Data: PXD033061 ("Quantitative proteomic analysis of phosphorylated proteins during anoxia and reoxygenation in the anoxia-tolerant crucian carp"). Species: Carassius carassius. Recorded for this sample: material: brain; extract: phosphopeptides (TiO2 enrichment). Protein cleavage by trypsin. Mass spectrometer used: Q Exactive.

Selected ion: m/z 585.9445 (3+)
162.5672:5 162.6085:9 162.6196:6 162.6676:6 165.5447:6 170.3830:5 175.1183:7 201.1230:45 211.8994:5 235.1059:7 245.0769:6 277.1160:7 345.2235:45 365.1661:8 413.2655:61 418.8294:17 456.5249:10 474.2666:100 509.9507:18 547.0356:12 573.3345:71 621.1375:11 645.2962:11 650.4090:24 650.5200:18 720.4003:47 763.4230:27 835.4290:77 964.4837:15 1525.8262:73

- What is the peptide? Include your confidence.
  {"SNERGTFEDFVEGLR": "fairly confident, 90%"}

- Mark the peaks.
  - 175.1183: y1
- 345.2235: y3
- 474.2666: y4
- 573.3345: y5
- 720.4003: y6
- 835.4290: y7
- 645.2962: b6
- 245.0769: internal ED
- 277.1160: internal FE

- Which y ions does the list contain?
  y1, y3, y4, y5, y6 and y7.

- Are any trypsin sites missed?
  1 in total, after R4.